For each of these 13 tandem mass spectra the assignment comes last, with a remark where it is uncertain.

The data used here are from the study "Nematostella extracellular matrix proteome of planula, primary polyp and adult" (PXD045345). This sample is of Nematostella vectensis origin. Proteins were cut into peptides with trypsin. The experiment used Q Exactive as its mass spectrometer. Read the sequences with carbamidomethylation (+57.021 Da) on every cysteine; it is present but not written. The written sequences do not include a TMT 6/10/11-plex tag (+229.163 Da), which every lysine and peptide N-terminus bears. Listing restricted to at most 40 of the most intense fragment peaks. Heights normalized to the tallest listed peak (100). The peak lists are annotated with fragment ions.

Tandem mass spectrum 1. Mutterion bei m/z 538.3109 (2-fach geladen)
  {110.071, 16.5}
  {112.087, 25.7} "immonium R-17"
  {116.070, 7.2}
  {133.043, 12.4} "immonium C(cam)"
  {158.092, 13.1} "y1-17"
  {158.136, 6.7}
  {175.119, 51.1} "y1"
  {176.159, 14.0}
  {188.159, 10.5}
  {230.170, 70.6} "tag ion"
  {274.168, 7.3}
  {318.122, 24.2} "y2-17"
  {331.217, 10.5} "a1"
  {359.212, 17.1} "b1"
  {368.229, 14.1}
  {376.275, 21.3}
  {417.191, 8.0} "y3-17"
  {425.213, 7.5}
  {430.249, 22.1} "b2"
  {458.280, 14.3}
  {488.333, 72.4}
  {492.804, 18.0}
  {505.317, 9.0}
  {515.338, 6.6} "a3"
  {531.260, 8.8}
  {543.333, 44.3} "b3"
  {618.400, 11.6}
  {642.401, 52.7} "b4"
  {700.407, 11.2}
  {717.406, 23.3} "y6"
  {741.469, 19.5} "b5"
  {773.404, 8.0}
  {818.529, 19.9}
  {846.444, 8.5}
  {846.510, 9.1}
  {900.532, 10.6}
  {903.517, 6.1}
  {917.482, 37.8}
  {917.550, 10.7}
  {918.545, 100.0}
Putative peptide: EAIVVCR (fairly confident)
Mods: only the fixed ones; Calculated monoisotopic mass: 1074.6059 Da; Share of listed intensity explained: 47%; Source protein: SRCR domain-containing protein (NEMVEDRAFT_v1g115856, A7SEY2); Order not fixed by the main ion series: none

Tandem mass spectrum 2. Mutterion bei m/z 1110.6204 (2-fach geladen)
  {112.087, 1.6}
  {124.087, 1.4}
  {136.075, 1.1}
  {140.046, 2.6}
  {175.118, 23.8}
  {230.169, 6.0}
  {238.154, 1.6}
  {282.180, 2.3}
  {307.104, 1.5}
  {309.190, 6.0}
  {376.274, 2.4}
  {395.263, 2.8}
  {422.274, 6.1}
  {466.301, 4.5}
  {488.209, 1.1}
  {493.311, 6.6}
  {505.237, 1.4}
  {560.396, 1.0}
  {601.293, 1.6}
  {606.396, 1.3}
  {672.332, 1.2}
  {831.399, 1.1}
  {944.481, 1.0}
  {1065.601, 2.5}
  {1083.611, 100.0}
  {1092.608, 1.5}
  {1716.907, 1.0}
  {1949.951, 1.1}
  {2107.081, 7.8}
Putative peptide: none found

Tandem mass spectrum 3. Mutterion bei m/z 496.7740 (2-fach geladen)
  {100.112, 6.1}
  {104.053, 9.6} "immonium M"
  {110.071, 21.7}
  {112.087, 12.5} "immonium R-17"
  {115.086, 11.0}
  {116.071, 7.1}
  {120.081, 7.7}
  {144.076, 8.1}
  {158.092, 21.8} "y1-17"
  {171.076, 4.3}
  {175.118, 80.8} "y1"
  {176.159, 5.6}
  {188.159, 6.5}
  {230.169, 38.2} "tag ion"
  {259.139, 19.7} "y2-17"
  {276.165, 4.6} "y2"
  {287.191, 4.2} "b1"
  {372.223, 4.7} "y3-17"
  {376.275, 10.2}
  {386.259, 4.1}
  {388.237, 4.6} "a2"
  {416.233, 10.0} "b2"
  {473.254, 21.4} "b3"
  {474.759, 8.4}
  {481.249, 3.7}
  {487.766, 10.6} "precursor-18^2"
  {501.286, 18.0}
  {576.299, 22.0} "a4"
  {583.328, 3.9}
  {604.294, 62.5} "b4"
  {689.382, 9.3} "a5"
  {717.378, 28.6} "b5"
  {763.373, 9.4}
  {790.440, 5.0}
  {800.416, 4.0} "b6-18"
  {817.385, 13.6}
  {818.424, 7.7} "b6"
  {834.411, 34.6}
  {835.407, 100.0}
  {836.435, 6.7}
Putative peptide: GEGMLTR (fairly confident)
Mods: only the fixed ones; Calculated monoisotopic mass: 991.5324 Da; Share of listed intensity explained: 56%; Source protein: Nck-associated protein 1 homolog (napA, A7RU46); Order not fixed by the main ion series: none

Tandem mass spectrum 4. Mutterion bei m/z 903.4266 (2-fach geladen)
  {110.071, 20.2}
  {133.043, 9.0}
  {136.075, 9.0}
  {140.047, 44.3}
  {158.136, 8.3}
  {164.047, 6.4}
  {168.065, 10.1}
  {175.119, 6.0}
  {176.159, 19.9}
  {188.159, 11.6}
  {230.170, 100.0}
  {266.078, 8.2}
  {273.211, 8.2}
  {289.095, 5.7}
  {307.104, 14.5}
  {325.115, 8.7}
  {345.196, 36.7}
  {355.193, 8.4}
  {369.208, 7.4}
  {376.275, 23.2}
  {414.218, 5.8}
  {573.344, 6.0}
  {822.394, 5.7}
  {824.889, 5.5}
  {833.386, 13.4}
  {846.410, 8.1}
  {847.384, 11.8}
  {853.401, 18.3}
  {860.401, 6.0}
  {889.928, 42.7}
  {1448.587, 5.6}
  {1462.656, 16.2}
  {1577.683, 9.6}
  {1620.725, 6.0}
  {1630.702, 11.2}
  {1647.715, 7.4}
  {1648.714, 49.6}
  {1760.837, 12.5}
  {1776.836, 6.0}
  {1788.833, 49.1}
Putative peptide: none found

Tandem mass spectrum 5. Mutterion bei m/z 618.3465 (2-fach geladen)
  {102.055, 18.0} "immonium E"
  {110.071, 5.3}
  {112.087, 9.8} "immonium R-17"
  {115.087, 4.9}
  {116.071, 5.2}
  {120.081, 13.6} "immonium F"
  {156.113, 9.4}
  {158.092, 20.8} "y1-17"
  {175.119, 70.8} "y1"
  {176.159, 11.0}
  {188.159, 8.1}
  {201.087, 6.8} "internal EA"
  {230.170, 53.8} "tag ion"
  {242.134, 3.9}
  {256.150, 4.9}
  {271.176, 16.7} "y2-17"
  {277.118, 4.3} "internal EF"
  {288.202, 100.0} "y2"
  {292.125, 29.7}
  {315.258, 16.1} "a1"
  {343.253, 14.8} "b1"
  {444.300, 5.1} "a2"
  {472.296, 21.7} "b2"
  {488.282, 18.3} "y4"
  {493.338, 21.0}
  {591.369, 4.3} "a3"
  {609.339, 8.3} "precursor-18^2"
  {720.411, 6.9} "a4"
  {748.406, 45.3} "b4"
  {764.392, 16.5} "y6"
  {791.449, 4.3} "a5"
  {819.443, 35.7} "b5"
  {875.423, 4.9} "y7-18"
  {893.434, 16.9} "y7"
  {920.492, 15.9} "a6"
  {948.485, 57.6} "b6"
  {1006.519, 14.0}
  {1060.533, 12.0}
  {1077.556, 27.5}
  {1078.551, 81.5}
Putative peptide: LEFEAELR (fairly confident)
Mods: only the fixed ones; Calculated monoisotopic mass: 1234.6760 Da; Share of listed intensity explained: 72%; Source protein: F5/8 type C domain-containing protein (NEMVEDRAFT_v1g240756, A7RUB8); Order not fixed by the main ion series: F3-E4

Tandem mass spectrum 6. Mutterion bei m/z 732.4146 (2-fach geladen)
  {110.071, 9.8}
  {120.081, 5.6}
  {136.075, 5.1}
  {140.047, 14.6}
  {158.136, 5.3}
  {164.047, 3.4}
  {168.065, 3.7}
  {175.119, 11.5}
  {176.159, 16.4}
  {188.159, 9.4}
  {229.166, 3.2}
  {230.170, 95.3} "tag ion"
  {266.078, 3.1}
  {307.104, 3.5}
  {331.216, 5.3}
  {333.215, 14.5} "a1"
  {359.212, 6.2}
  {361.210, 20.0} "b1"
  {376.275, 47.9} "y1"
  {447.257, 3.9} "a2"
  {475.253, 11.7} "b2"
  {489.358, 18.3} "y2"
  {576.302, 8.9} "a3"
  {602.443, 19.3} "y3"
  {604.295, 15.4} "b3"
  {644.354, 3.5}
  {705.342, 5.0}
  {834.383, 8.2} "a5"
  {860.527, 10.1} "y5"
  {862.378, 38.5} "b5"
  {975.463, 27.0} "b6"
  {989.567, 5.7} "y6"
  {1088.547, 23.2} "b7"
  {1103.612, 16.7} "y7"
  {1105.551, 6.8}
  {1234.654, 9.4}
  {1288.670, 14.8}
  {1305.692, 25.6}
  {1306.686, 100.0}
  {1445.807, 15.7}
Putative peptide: MNEEELLK (fairly confident)
Mods: only the fixed ones; Calculated monoisotopic mass: 1462.8107 Da; Share of listed intensity explained: 57%; Source protein: Rab-GAP TBC domain-containing protein (NEMVEDRAFT_v1g127026, A7SQ40); Order not fixed by the main ion series: none

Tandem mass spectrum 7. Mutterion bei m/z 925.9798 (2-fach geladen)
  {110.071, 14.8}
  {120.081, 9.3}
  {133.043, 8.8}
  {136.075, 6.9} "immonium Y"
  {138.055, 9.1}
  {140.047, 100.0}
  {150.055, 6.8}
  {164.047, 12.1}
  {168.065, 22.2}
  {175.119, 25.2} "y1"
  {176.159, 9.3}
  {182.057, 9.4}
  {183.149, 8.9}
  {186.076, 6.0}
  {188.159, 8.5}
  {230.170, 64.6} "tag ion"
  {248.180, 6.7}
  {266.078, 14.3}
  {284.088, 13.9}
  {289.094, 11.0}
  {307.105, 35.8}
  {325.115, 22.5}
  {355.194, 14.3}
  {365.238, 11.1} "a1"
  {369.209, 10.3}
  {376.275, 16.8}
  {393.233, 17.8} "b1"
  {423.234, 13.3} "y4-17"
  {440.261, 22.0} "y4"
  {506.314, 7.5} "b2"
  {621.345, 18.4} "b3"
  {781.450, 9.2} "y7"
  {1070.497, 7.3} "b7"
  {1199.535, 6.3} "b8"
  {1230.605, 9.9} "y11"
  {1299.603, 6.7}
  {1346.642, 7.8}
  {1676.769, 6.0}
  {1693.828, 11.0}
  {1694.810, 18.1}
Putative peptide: YIDYGNDEVLPPAR (fairly confident)
Mods: only the fixed ones; Calculated monoisotopic mass: 1849.9413 Da; Share of listed intensity explained: 34%; Source protein: Tudor domain-containing protein (NEMVEDRAFT_v1g203286, A7RWP9); Order not fixed by the main ion series: Y4-D7, V9-L10, P11-A13

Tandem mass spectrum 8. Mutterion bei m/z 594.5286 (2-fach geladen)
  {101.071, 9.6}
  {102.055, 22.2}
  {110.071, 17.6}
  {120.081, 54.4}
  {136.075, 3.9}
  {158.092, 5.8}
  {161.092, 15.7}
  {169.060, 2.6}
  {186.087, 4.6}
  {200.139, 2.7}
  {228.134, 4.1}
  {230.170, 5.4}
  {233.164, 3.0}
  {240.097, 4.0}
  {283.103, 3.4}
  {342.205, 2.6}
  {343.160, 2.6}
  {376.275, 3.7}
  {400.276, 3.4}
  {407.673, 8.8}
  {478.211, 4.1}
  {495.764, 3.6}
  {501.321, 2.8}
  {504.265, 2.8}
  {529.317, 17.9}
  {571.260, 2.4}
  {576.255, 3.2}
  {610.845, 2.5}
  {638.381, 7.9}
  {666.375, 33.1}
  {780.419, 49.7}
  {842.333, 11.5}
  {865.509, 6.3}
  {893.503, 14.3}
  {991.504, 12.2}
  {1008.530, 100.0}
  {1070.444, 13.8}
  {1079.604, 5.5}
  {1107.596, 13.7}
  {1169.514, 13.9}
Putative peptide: unassigned

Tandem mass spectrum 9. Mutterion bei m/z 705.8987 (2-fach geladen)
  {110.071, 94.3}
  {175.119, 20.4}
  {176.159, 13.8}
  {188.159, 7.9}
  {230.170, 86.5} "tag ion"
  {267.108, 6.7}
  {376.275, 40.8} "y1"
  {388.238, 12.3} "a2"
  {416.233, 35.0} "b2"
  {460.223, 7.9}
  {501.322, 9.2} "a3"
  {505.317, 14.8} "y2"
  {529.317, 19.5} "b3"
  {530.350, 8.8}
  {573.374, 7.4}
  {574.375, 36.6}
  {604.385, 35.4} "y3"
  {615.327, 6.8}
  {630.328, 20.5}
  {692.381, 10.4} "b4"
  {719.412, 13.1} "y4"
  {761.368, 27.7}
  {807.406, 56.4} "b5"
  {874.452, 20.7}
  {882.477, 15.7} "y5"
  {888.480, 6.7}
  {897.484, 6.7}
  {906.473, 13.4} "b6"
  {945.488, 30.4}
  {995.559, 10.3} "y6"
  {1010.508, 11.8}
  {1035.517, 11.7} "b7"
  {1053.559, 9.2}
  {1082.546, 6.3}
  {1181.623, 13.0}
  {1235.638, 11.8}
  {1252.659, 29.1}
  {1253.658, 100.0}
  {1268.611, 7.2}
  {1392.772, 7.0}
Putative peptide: GEIYDVEK (fairly confident)
Mods: only the fixed ones; Calculated monoisotopic mass: 1409.7808 Da; Share of listed intensity explained: 43%; Source protein: Exocyst complex component 7 (NEMVEDRAFT_v1g83918, A7RJI8); Order not fixed by the main ion series: G1-E2

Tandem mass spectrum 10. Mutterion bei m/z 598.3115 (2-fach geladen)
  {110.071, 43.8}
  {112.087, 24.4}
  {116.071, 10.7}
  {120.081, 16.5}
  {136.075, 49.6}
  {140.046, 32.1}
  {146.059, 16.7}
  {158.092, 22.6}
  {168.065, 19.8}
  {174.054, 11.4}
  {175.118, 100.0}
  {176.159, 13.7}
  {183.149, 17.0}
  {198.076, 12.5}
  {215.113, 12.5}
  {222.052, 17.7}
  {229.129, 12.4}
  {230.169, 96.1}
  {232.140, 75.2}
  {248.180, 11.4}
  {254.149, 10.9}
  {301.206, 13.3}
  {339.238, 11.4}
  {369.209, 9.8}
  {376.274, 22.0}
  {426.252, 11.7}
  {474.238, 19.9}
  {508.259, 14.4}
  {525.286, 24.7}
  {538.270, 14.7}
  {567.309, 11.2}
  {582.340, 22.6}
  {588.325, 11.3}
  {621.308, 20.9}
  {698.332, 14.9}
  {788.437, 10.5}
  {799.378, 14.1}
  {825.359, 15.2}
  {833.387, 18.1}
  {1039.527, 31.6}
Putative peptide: no reliable match

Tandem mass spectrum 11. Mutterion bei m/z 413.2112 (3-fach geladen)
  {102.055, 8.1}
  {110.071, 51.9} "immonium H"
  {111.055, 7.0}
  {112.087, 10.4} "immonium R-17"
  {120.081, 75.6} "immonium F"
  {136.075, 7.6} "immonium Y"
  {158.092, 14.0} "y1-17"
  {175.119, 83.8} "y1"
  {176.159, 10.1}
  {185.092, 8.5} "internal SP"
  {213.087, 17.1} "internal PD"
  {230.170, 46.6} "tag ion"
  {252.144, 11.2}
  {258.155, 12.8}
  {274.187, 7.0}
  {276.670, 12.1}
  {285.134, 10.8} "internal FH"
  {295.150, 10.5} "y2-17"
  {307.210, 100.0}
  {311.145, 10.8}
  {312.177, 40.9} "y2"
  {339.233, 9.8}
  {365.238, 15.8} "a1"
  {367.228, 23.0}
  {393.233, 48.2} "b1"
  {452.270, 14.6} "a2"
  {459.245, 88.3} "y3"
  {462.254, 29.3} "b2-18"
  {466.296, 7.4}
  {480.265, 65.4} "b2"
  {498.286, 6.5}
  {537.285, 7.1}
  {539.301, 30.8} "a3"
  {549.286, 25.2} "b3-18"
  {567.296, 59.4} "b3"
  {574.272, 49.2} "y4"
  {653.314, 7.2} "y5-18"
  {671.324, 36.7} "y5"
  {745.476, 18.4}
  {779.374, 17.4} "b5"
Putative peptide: YSSPDFHR (confident)
Mods: only the fixed ones; Calculated monoisotopic mass: 1236.6090 Da; Share of listed intensity explained: 77%; Source protein: Mitogen-activated protein kinase kinase kinase N-terminal domain-containing protein (NEMVEDRAFT_v1g220345, A7T0A4); Order not fixed by the main ion series: none

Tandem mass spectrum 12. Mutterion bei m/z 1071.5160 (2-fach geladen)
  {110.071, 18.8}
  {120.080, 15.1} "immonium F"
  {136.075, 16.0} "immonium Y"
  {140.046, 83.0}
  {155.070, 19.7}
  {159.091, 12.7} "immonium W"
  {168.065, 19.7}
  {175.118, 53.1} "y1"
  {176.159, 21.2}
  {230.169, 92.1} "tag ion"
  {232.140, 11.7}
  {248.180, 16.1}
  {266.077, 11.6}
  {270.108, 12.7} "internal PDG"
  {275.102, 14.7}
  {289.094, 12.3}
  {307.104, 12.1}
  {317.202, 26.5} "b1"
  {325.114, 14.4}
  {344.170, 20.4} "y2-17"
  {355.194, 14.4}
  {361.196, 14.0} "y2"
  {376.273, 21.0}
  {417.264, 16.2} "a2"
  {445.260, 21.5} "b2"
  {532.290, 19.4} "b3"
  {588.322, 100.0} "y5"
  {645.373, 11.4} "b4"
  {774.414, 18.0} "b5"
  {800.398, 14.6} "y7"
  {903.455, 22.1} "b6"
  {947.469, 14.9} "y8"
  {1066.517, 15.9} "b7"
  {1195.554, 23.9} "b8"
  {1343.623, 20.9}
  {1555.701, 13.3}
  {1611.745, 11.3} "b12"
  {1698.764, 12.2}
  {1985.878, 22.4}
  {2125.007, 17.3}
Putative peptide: SQSLEEYEFPDGAVWR (confident)
Mods: only the fixed ones; Calculated monoisotopic mass: 2141.0268 Da; Share of listed intensity explained: 59%; Source protein: Mitochondrial enolase superfamily member 1 (NEMVEDRAFT_v1g157829, A7RF96); Order not fixed by the main ion series: P10-D11, A13-V14

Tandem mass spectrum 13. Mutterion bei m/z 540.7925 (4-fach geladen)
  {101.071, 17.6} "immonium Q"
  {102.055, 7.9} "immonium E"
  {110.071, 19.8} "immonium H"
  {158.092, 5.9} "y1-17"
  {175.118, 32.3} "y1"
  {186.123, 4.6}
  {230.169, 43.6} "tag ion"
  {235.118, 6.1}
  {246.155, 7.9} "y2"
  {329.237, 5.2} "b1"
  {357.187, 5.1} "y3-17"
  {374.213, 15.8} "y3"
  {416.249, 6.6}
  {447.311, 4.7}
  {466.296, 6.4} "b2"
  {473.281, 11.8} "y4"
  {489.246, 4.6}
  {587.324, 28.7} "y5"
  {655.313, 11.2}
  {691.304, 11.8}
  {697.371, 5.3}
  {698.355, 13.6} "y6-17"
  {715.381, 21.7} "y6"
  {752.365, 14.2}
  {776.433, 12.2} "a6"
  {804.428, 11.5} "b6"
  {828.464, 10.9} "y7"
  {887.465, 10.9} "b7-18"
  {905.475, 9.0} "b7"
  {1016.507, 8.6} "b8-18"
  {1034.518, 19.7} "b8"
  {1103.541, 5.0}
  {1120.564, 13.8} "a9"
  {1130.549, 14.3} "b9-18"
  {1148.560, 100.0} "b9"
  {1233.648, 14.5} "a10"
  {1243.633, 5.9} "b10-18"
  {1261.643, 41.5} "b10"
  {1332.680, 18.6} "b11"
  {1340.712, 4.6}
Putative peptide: VHGGSHTENLALQNVQAR (confident)
Mods: only the fixed ones; Calculated monoisotopic mass: 2159.1399 Da; Share of listed intensity explained: 87%; Order not fixed by the main ion series: G3-H6